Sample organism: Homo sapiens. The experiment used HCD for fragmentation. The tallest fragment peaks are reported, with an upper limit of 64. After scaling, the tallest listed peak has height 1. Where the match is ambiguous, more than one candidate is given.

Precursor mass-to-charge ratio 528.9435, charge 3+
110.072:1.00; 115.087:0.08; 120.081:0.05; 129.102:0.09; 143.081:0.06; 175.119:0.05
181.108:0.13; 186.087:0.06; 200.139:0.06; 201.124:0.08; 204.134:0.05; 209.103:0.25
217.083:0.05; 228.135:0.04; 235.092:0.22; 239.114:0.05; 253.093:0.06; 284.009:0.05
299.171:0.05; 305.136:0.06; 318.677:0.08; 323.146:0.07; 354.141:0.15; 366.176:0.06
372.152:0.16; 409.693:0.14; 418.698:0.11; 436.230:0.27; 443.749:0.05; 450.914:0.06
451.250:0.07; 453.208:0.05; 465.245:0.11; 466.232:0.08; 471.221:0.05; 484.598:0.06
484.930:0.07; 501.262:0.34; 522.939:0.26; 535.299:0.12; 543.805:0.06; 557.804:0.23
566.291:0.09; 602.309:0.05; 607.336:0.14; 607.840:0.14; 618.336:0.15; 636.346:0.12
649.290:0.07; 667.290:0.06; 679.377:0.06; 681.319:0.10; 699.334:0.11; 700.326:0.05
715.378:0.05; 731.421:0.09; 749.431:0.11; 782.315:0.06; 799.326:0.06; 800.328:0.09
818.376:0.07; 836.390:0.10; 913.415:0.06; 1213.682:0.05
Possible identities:
* HANIVTLHDIVHTD (prob. 0.99)
Chemical formula: C69H109N21O22 | Calculated monoisotopic mass: 1583.8056 Da | Share of listed intensity explained: 81% | Cleavages seen: 11 of 13 | Protein match: Cyclin-dependent kinase 17 (CDK17, Q00537) | Residues: 247-260
Peaks accounted for: H immonium (110.07), a2 (181.11), int. AN (186.09), int. NI-CO (200.14), int. VT (201.12), b2 (209.10), y2-H2O (217.08), int. NI (228.14), y2 (235.09), int. HT (239.11), int. HD (253.09), int. ANI (299.17), b3-H2O (305.14), b6++ (318.68), b3 (323.15), y3-H2O (354.14), int. LHD (366.18), y3 (372.15), y7-H2O++ (409.69), y7++ (418.70), b4 (436.23), b8++ (443.75), y4-H2O (453.21), int. HDIV (465.25), y8-H2O++ (466.23), y4 (471.22), b9++ (501.26), precursor-H2O+++ (522.94), b5 (535.30), b10++ (557.80), y5-H2O (566.29), b11++ (607.34), b11++ M+1 (607.84), b6-H2O (618.34), b6 (636.35), y6-H2O (681.32), y6 (699.33), y13-H2O++ (715.38), b7-H2O (731.42), b7 (749.43), y7-H2O (818.38), y7 (836.39)